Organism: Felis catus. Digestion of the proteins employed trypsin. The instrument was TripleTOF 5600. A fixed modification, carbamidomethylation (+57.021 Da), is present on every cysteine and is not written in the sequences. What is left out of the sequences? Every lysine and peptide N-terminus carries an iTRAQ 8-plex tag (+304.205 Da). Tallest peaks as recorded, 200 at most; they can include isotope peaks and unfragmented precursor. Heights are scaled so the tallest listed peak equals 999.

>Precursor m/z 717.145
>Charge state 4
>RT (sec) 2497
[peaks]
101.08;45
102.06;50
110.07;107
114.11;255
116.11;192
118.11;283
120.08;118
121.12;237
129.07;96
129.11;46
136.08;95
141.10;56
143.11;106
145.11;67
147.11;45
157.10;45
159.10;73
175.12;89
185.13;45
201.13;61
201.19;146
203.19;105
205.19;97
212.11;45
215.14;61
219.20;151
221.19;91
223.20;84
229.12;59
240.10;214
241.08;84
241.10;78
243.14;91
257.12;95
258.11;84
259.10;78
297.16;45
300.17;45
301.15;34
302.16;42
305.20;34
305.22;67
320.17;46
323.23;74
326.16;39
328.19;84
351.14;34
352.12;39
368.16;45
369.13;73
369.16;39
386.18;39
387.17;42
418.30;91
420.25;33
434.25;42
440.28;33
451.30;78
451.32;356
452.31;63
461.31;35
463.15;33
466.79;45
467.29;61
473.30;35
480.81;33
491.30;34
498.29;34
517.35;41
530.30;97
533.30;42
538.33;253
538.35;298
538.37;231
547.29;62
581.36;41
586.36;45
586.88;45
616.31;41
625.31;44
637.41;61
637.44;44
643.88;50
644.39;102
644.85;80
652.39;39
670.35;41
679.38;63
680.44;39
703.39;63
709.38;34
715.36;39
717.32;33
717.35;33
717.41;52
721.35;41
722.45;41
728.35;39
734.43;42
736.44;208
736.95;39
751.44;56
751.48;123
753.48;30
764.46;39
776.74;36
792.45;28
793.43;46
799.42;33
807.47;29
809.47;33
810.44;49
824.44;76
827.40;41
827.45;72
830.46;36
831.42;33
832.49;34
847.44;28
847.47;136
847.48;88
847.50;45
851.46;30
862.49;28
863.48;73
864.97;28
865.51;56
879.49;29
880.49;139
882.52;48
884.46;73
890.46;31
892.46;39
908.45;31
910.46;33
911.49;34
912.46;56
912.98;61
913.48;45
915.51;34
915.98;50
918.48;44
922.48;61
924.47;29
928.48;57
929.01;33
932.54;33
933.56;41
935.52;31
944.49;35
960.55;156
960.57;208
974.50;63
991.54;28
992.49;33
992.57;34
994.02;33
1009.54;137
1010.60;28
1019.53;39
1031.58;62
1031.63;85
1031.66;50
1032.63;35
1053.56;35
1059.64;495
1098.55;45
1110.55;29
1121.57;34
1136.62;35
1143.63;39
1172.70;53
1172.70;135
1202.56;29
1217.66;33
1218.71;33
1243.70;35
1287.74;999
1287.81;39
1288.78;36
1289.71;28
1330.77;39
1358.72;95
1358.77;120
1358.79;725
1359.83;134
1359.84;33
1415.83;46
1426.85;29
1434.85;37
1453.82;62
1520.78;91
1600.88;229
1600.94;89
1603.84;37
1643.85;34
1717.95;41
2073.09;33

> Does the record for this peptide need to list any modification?
The answer is no.

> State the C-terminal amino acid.
Lysine, symbol K.

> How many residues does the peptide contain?
20 residues in total.

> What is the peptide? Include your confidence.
{"RTPMGIVLDALEQQEENVSK": "near certain"}

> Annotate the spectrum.
- imm. E, 102.06
- reporter ion, 114.11
- reporter ion, 116.11
- reporter ion, 118.11
- VLD internal, 328.19
- TPMG internal, 387.17
- y(1)+, 451.32
- b(1)+, 461.31
- y(2)+, 538.35
- y(3)+, 637.41
- y(4)-NH3+, 734.43
- b(11)++, 736.44
- b(11)++ iso1, 736.95
- b(12)-NH3++, 792.45
- b(5)-NH3+, 830.46
- y(12)++, 847.44
- b(5)+, 847.48
- y(5)-H2O+, 862.49
- y(5)-NH3+, 863.48
- b(13)++, 864.97
- y(5)+, 880.49
- b(14)++, 929.01
- y(14)-H2O++, 944.49
- b(6)+, 960.57
- y(6)-H2O+, 991.54
- y(6)+, 1009.54
- a(7)+, 1031.63
- a(7)+ iso1, 1032.63
- b(7)+, 1059.64
- b(8)+, 1172.70
- b(9)+, 1287.74
- b(10)+, 1358.77
- b(12)+, 1600.88

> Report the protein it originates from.
PRA1 family protein (ARL6IP5, A0ABI7W5B2), residues 159 to 178.

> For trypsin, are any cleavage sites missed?
The peptide has 1, after R1.

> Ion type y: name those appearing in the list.
y1, y2, y3, y5, y6 and y12.

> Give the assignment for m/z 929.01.
The peak at m/z 929.01 is b(14)++: the first 14 residues (RTPMGIVLDALEQQ), charge 2+.